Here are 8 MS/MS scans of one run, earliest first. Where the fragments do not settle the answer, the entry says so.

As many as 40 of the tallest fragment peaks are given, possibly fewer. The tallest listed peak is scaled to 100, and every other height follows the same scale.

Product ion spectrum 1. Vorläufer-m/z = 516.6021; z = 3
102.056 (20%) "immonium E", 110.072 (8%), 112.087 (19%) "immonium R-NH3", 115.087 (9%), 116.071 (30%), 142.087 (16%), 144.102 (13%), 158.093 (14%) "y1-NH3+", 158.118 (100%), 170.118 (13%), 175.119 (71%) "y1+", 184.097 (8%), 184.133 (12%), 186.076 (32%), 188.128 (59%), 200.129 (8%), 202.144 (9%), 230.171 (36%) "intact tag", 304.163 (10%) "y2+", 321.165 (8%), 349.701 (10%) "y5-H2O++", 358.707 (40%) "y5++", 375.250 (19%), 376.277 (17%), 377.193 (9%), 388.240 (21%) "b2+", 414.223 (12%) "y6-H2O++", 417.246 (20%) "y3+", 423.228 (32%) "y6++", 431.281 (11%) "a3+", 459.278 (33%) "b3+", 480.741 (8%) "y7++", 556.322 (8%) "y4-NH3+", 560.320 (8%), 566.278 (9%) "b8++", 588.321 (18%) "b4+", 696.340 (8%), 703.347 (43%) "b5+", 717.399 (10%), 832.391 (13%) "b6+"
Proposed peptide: [TMT6plex]-GTAEDEE[Methyl]RLER [high, 85%] / something else [very low, 15%]

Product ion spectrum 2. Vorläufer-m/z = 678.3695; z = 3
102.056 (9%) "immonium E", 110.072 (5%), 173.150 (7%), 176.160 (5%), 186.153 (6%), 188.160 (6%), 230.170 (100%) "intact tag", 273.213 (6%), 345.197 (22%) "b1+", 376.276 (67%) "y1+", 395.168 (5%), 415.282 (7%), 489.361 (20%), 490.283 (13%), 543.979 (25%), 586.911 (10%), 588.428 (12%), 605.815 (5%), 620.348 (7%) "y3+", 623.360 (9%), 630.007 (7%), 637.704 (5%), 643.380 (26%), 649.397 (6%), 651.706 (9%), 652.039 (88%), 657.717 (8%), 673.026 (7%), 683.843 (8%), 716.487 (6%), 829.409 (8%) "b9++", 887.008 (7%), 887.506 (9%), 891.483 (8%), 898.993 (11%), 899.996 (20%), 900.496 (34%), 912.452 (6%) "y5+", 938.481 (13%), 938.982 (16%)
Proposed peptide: [TMT6plex]-DQW[Trp->Kynurenin]TK[TMT6plex]YEEDK[TMT6plex] [very low, 30%] / something else [moderate, 70%]

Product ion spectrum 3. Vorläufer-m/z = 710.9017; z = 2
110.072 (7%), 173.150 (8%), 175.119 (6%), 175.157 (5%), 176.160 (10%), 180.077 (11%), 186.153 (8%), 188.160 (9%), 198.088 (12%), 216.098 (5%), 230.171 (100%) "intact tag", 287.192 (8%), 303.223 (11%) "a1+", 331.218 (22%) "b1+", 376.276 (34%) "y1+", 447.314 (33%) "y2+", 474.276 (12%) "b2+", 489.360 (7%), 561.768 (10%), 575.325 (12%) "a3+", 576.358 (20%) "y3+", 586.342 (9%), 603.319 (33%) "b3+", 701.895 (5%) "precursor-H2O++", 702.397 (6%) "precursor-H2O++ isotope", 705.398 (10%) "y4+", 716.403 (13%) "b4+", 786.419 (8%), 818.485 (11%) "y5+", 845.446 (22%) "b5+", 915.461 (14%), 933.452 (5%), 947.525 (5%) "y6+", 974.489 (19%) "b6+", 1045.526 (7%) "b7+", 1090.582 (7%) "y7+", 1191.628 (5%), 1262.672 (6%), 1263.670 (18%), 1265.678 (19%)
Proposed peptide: [TMT6plex]-TE[Methyl]ELEEAK[TMT6plex] [high, 90%]

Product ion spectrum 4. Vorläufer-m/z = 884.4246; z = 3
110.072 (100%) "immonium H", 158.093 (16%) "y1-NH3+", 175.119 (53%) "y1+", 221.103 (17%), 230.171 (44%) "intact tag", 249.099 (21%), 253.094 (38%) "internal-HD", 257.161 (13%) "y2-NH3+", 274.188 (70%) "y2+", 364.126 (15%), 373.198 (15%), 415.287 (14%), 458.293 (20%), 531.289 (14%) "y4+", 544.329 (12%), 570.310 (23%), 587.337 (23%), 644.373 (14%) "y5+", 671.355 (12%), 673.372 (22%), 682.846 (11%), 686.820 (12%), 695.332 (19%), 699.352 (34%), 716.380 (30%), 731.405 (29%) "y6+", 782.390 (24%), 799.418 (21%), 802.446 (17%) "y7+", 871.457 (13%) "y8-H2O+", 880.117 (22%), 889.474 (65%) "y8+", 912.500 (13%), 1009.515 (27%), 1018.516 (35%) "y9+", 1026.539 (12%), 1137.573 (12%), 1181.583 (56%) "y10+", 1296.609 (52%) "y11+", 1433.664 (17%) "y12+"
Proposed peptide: [TMT6plex]-K[Succinyl]EEM[Oxidation]LNQHDYESASLQEVR [high, 90%]

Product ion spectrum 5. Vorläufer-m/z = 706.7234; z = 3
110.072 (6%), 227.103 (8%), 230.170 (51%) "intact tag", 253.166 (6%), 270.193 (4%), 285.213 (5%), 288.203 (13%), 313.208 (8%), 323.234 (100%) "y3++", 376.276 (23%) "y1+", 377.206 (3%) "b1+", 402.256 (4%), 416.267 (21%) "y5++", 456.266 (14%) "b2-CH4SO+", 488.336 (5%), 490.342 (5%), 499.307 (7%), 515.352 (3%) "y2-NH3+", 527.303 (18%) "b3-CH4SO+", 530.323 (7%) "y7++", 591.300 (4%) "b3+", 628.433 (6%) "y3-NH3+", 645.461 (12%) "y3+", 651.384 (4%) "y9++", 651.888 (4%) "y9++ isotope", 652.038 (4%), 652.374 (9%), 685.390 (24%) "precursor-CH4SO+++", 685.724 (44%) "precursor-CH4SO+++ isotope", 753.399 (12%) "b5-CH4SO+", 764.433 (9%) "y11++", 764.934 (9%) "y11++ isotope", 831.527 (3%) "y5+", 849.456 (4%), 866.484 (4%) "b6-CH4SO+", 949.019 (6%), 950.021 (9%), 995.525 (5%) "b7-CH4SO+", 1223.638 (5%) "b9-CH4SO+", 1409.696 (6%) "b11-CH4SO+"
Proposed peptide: [TMT6plex]-M[Oxidation]E[Methyl]APEIELDADLRK[TMT6plex] [high, 90%]

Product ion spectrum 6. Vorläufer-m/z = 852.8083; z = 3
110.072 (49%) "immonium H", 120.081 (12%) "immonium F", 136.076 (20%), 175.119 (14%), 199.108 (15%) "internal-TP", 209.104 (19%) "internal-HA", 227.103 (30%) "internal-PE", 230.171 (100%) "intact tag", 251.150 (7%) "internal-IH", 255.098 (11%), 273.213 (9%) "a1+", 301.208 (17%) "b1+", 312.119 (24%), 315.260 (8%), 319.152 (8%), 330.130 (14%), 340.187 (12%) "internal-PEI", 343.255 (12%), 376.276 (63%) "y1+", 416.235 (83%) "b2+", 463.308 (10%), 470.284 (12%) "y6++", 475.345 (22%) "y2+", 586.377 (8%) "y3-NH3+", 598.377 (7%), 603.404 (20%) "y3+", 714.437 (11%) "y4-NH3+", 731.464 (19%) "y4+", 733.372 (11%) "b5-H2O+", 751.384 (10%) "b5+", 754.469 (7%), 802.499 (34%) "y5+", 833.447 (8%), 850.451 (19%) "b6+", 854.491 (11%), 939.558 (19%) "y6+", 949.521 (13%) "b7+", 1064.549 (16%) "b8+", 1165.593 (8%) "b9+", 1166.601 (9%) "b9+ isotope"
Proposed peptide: [TMT6plex]-AN[Deamidated]FTSVVDTPEIIHAQQVK[TMT6plex] [very high, 99%]

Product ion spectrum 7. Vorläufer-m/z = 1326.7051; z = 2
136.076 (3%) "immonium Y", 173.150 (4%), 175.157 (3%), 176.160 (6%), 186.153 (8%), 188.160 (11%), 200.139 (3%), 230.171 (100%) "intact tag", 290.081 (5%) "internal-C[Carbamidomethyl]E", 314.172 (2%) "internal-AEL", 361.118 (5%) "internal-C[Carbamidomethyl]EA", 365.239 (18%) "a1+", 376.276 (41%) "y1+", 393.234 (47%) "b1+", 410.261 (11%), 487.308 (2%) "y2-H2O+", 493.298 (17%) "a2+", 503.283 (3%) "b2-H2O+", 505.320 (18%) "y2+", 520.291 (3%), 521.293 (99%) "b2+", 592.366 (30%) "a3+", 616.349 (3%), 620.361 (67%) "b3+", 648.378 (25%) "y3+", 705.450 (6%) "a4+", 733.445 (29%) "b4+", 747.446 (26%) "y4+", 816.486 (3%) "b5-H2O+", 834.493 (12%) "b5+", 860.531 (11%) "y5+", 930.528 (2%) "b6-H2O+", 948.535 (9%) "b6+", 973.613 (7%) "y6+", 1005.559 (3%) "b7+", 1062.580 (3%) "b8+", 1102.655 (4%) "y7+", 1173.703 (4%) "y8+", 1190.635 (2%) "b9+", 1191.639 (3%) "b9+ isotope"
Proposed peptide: [TMT6plex]-YQVITNGGQC[Carbamidomethyl]EAELIVE[Methyl]EK[TMT6plex] [high, 90%]

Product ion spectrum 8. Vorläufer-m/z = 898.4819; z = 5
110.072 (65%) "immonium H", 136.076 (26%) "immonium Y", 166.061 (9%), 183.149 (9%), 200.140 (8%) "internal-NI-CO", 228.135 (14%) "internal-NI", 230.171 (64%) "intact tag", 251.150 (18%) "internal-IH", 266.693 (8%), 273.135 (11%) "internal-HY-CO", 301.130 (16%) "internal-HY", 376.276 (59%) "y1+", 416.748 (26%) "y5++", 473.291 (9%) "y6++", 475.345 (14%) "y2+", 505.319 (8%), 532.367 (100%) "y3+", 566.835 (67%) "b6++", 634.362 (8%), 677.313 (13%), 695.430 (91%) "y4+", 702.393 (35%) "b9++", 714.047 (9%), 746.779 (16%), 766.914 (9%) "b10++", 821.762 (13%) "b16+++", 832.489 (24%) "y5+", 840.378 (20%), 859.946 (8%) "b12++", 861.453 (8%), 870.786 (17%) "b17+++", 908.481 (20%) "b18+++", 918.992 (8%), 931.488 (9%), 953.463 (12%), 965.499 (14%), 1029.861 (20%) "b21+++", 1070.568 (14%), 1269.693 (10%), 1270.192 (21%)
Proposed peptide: [TMT6plex]-STLK[TMT6plex]EDVGDEGEEEK[TMT6plex]EFISYNINIDIHYGVK[TMT6plex] at M+1 [high, 85%] / something else [very low, 15%]

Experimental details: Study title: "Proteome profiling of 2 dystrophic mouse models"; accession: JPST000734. Species of origin: Mus musculus. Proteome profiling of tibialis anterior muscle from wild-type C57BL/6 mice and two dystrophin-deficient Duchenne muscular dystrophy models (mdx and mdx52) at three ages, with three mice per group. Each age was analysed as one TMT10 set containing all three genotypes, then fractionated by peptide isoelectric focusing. Sample details: strain: C57BL/6 background; material: tibialis anterior muscle; health: mixed: healthy and Duchenne muscular dystrophy models; time: 16 weeks of age; multiplexed genotypes: wild type, mdx, mdx52 (3 mice each); fraction: IEF fraction 40. For digestion, trypsin was used. Instrument: Q Exactive; fragmentation: HCD.